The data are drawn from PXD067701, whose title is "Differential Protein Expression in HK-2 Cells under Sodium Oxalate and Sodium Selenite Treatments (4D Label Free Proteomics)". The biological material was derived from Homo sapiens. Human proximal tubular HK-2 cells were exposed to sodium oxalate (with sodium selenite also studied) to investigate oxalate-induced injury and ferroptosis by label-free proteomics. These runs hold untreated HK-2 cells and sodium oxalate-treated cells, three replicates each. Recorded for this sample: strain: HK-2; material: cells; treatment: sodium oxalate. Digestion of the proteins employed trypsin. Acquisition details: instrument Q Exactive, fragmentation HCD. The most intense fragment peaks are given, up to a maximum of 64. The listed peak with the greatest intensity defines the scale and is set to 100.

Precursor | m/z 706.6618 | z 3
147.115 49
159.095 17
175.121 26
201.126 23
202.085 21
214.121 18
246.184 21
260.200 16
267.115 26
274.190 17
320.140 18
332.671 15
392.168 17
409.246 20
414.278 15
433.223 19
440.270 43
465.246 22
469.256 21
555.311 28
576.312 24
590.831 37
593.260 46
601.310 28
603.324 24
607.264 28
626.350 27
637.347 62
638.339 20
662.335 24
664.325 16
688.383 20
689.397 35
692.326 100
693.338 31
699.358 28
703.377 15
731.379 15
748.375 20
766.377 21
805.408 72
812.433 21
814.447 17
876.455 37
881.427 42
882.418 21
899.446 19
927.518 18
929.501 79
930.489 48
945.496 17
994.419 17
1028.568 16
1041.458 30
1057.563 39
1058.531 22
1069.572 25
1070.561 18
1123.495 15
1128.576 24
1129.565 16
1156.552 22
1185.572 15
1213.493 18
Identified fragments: 147.115 [y(1)], 246.184 [y(2)], 320.140 [b(3)], 392.168 [internal-PMY], 409.246 [y(3)], 433.223 [b(4)], 593.260 [b(5)], 637.347 [y(5)], 692.326 [b(6)], 748.375 [y(6)-H2O], 766.377 [y(6)], 805.408 [b(7)], 876.455 [b(8)], 881.427 [y(7)], 1041.458 [y(8)]
Matches:
- (-17.03)-QAHLC(+57.02)VLASNC(+57.02)DEPMYVK (99%)
Formula: C90H140N24O29S3
Theoretical neutral mass: 2116.9380 Da
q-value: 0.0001
Organism: Homo sapiens
Neutral mass: 2116.964 Da